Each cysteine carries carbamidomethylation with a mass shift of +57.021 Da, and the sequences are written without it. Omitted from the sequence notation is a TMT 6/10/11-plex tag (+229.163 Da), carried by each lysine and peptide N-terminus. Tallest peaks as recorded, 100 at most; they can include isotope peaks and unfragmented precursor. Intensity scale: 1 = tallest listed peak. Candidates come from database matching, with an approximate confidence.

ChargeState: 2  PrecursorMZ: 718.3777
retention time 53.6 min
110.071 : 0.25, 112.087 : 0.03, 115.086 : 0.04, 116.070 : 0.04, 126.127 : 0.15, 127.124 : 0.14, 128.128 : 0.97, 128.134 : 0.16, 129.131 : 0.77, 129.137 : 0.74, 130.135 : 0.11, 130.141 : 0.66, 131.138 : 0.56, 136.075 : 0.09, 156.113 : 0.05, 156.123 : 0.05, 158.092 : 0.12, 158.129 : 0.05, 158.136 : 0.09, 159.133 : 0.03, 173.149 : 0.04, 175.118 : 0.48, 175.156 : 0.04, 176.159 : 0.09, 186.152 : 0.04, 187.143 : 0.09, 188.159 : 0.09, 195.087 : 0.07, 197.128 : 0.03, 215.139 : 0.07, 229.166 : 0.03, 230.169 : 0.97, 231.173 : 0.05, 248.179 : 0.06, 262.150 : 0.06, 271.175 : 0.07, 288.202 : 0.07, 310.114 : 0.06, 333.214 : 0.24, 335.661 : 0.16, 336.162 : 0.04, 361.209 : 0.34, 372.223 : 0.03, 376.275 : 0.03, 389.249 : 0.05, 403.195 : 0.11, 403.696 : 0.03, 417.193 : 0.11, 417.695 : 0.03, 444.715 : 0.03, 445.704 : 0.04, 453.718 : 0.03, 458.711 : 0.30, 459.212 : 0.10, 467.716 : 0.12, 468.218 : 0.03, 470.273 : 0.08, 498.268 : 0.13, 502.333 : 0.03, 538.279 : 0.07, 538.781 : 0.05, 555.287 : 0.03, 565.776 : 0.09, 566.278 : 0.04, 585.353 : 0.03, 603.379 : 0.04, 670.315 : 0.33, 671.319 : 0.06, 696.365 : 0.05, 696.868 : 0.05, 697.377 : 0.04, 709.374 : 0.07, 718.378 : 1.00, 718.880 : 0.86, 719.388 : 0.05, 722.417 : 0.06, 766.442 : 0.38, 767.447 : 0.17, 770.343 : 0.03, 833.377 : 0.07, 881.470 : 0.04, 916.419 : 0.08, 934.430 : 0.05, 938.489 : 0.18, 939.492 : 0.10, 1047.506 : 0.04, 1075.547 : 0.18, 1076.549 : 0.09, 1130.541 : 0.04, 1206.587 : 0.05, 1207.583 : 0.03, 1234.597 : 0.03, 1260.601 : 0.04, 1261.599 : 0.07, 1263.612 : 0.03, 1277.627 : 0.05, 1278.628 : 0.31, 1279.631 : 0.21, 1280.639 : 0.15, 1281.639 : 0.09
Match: MHGDYTLTLR (very high)
PTMs: only the fixed ones
Monoisotopic mass: 1434.7492 Da
Backbone bonds with an ion: 9 of 9
Protein: Phosphatidylinositol 3-kinase regulatory subunit alpha (Pik3r1, P26450)
Organism: Mus musculus
Residues whose order the peaks leave open: none
What each peak is: 110.071 immonium H, 112.087 immonium R-NH3, 126.127 reporter, 127.124 reporter, 128.128 reporter, 128.134 reporter, 129.131 reporter, 129.137 reporter, 130.135 reporter, 130.141 reporter, 131.138 reporter, 136.075 immonium Y, 158.092 y1-NH3, 175.118 y1, 187.143 int(TL-CO), 195.087 int(HG), 197.128 int(TL-H2O), 215.139 int(TL), 230.169 tag ion, 231.173 tag ion iso1, 271.175 y2-NH3, 288.202 y2, 310.114 int(HGD), 333.214 a1, 361.209 b1, 372.223 y3-NH3, 389.249 y3, 417.193 b5++, 417.695 b5++ iso1, 458.711 b6-H2O++, 459.212 b6-H2O++ iso1, 467.716 b6++, 468.218 b6++ iso1, 470.273 a2, 498.268 b2, 502.333 y4, 538.279 y9++, 538.781 y9++ iso1, 555.287 b3, 565.776 b8-H2O++, 566.278 b8-H2O++ iso1, 603.379 y5, 670.315 b4, 671.319 b4 iso1, 709.374 parent-H2O++, 718.378 parent++, 718.880 parent++ iso1, 719.388 parent++ iso2, 766.442 y6, 767.447 y6 iso1, 833.377 b5, 881.470 y7, 916.419 b6-H2O, 934.430 b6, 938.489 y8, 939.492 y8 iso1, 1047.506 b7, 1075.547 y9, 1076.549 y9 iso1, 1130.541 b8-H2O

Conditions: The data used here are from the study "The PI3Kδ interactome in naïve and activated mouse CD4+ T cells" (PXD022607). Taxon: Mus musculus. The sample: material: CD4+ T cell blasts; extract: streptavidin affinity purification; mixed: p110δ-AviTag vs control pull-down, unstimulated vs TCR-stimulated. The proteins underwent trypsin digestion. These are HCD spectra acquired on Q Exactive Plus.